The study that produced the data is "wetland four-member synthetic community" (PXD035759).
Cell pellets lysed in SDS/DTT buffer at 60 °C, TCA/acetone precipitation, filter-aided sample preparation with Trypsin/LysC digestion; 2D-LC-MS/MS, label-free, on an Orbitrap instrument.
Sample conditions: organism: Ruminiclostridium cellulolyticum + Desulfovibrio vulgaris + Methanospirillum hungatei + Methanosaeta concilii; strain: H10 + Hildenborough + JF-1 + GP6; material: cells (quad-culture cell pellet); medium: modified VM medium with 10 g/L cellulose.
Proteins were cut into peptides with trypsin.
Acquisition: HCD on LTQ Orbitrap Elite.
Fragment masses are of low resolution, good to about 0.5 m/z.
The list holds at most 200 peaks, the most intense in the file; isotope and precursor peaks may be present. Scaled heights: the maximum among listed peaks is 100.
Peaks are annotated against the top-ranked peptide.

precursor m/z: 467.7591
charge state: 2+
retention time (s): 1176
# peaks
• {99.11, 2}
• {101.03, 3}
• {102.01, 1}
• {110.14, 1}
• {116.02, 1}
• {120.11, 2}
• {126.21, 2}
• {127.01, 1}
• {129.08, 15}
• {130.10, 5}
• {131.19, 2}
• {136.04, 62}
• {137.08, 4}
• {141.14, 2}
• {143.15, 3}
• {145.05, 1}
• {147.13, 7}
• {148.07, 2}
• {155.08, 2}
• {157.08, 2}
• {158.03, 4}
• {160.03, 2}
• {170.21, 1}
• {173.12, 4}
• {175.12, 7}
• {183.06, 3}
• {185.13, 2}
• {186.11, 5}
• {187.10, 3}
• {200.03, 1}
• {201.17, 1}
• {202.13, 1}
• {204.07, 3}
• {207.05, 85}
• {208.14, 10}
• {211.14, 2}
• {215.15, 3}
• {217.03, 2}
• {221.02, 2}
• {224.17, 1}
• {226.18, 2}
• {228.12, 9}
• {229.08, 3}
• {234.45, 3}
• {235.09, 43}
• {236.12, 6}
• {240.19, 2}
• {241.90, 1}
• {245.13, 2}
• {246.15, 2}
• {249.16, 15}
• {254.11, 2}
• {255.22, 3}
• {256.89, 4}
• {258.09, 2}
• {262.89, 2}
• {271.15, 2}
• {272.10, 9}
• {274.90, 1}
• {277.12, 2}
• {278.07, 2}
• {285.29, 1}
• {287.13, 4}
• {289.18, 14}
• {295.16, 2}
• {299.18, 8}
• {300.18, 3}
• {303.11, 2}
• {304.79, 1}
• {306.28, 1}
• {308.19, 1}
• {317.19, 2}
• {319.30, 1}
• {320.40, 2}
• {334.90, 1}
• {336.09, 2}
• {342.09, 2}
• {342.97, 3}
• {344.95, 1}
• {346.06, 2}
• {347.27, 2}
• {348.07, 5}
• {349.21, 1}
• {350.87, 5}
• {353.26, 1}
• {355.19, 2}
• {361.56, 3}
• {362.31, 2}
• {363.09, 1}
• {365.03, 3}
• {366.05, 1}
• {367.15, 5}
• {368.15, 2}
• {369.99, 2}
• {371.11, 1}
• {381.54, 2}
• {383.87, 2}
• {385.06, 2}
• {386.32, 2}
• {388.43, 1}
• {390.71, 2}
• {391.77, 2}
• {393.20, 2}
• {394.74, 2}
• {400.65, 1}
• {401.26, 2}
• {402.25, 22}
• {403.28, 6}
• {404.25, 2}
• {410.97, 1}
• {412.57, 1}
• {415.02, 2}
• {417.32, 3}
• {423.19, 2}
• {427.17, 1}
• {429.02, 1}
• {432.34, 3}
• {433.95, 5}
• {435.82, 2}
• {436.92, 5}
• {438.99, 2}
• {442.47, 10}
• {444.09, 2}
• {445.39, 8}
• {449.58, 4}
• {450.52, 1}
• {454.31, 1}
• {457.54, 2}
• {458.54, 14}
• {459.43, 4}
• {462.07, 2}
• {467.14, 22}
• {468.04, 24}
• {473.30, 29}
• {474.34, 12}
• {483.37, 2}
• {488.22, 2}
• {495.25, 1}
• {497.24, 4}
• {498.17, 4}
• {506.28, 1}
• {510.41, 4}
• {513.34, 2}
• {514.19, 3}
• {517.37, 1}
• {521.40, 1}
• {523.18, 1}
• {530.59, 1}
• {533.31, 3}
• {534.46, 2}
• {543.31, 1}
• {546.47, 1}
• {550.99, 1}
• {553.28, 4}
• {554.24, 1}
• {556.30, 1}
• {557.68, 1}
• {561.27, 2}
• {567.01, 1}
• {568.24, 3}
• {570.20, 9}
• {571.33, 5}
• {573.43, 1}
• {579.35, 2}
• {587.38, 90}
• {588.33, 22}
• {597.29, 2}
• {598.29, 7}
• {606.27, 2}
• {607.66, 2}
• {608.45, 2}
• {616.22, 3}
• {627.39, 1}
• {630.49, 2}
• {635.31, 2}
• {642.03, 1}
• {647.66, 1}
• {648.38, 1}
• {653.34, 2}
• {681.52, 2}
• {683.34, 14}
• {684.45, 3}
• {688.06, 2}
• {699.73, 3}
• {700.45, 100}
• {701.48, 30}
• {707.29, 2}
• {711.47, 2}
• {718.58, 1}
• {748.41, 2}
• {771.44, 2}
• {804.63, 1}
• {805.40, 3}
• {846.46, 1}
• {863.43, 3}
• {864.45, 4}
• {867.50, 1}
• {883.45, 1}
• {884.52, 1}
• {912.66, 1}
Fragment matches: 136.04 = Imm-Y, 157.08 = y1-H2O, 175.12 = y1, 207.05 = a2, 235.09 = b2, 272.10 = y2-NH3, 289.18 = y2, 402.25 = y3, 403.28 = y3 iso1, 458.54 = precursor-H2O++, 473.30 = y4, 474.34 = y4 iso1, 533.31 = b5, 587.38 = y5, 588.33 = y5 iso1, 683.34 = y6-NH3, 684.45 = y6-NH3 iso1, 700.45 = y6, 701.48 = y6 iso1, 863.43 = y7
Putative peptide: AYLNAINR (prob. 60%); or AYLNALNR (prob. 40%)
Neutral mass: 933.504 Da